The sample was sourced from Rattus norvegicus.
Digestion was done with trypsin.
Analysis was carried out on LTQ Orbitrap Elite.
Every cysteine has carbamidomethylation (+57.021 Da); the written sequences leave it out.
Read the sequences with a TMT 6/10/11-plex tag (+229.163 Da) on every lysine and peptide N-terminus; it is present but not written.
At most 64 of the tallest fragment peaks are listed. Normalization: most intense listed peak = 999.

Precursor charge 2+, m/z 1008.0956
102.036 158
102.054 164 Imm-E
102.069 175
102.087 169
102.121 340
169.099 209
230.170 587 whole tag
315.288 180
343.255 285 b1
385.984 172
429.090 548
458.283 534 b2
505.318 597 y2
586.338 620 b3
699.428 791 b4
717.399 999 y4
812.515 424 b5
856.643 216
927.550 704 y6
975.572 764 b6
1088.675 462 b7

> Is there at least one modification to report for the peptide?
Nope.

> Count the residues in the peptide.
13 residues in total.

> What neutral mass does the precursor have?
2014.177 Da, where the mass equals 2 times (m/z − 1.00728).

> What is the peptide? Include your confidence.
LDQLIYIPLPDEK, almost certain

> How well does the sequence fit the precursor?
Against the calculated m/z of 1008.0951, the error is +0.5 ppm.

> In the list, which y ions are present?
y2, y4 and y6.